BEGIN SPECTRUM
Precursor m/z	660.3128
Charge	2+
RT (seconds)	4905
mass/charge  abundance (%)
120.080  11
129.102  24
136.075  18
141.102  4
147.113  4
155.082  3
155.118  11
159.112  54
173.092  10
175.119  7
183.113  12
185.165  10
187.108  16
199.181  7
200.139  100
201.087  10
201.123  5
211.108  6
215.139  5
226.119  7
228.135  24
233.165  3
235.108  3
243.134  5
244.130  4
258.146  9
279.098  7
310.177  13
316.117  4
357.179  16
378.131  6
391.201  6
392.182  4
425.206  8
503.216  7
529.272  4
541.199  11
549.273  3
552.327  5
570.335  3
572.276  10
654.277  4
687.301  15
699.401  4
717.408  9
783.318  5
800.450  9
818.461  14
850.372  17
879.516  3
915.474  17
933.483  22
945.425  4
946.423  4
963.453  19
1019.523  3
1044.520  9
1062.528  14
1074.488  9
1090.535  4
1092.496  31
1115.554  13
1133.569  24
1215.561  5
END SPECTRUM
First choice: NIELYDFDKY, 99%
Modifications: none | Molecular formula: C62H86N12O20 | Theoretical neutral mass: 1318.6081 Da | Error: +2.2 ppm
Explained peaks: 120.080 (F immonium); 136.075 (Y immonium); 200.139 (a2); 211.108 (b2-NH3); 215.139 (internal IE-CO); 228.135 (b2); 243.134 (internal IE); 244.130 (internal DK); 279.098 (internal YD); 310.177 (y2); 357.179 (b3); 378.131 (internal DFD); 391.201 (internal FDK); 392.182 (internal LYD); 425.206 (y3); 541.199 (internal YDFD); 572.276 (y4); 687.301 (y5); 850.372 (y6); 946.423 (y7-NH3); 963.453 (y7); 1074.488 (y8-H2O); 1092.496 (y8)

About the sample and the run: The sample was obtained from Lathyrus oleraceus. Protein digestion was performed with trypsin. The instrument was Orbitrap Eclipse.